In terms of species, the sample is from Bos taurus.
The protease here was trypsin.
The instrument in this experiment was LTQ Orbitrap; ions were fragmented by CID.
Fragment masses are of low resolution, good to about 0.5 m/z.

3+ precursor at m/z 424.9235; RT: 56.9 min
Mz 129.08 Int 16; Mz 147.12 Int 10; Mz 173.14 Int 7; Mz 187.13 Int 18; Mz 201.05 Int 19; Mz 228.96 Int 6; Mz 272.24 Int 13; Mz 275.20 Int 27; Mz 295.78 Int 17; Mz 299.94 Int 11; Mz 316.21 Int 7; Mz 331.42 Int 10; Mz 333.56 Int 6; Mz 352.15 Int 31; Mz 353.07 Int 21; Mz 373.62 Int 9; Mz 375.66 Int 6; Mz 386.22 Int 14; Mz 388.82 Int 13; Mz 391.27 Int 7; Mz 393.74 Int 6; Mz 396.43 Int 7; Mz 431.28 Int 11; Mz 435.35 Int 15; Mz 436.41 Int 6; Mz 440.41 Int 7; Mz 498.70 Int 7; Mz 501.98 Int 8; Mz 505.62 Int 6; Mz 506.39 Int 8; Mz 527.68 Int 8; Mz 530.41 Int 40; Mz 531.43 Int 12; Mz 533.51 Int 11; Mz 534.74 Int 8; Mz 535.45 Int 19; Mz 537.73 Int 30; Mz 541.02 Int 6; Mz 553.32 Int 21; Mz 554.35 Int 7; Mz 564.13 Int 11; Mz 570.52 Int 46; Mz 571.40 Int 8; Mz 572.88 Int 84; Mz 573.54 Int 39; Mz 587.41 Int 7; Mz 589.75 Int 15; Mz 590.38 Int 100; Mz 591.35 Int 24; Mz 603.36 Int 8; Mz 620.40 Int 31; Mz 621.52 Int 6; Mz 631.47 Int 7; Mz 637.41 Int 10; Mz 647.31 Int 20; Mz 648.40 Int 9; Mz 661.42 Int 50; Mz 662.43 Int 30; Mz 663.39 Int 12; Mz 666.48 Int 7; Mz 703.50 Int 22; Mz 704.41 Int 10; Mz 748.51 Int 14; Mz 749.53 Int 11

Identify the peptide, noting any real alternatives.
* KAAVSLLGEEKK (confidence 99%)

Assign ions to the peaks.
y1 147.12, y2 275.20, y4 533.51, y5 590.38, y6 703.50, y6^2 352.15, y9^2 501.98, y10^2 537.73, y11^2 572.88, b6 570.52, b9^2 435.35, y3-18 386.22, b5-17 440.41, b7-17 666.48, b11^2 or y11-18^2 564.13, b6+i 571.40, y5+i 591.35, y6+i 704.41